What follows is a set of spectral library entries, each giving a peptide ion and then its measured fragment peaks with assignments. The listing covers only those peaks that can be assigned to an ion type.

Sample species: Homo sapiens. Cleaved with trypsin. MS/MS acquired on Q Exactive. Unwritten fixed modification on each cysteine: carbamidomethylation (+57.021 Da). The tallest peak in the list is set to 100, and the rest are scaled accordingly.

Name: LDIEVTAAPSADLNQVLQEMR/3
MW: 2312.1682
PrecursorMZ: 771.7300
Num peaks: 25
173.0935 6 int. TA
175.1199 20 y1
185.0920 9 int. PS
201.1235 17 a2
229.1177 15 b2
243.1353 7 int. IE
306.1603 18 y2
342.2030 10 b3
358.1608 13 int. DIE
371.1553 29 int. PSAD
435.2004 20 y3
443.2390 11 y7-H2O²⁺
471.2437 12 b4
563.2602 41 y4
671.3566 7 b6
676.3414 100 y5
742.3857 14 b7
750.8846 13 y13²⁺
751.3795 23 y13²⁺+i
775.4125 78 y6
813.4334 9 b8
903.4681 28 y7
1017.5161 53 y8
1130.6022 9 y9
1500.7395 14 y13
Probability: 0.99

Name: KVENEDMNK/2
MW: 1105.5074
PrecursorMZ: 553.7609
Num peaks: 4
261.1552 51 y2
750.2956 38 y6
879.3449 38 y7
978.4065 100 y8
Probability: 0.99

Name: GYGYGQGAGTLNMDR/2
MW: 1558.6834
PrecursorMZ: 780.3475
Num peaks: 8
175.1186 27 y1
193.0967 47 a2
221.0919 26 b2
278.1143 25 b3
806.3851 72 y7
877.4201 14 y8
934.4359 100 y9
1119.5129 58 y11
Probability: 0.99